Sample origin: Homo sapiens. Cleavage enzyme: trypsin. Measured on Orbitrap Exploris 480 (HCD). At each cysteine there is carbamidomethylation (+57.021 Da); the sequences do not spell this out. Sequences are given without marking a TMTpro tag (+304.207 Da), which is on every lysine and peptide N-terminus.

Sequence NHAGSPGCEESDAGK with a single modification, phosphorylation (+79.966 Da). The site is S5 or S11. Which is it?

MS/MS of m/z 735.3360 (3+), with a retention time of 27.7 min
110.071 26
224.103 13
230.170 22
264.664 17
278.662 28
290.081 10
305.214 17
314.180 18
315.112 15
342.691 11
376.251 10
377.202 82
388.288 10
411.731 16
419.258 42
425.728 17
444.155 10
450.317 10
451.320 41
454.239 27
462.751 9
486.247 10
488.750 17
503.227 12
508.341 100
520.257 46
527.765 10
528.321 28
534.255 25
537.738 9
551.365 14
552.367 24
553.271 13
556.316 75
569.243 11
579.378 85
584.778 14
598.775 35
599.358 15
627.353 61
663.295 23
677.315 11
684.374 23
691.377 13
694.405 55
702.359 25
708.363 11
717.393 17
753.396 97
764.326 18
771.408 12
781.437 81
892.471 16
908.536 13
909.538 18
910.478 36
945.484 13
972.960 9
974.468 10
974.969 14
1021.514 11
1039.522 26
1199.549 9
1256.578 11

NHAGS[Phospho]PGCEESDAGK, modified at S5. Looking at y5 at 781.437, y6 at 910.478 and y7 at 1039.522, the match is with S5, not with S11.

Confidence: very high, 99%
Peak annotations:
y2	508.341
b5-H3PO4	753.396
y3	579.378
b5-H3PO4^2	377.202
y5	781.437
b2	556.316
b3	627.353
y4	694.405
b1	419.258
y1	451.320
y6	910.478
b9-H3PO4^2	598.775
b2^2	278.662
a2	528.321
b7-H3PO4^2	454.239
imm(H)	110.071
y7	1039.522
b8-H3PO4^2	534.255
b10-H3PO4^2	663.295
b4	684.374
b12-H3PO4^2	764.326
b3^2	314.180
b6-H3PO4^2	425.728
intact tag	305.214
y6-H2O	892.471
a3	599.358
internal-PGC	315.112
b7^2	503.227
y10^2	677.315
y7-H2O	1021.514
y9	1256.578
b4^2	342.691
internal-PGCE	444.155
internal-CE	290.081
y8	1199.549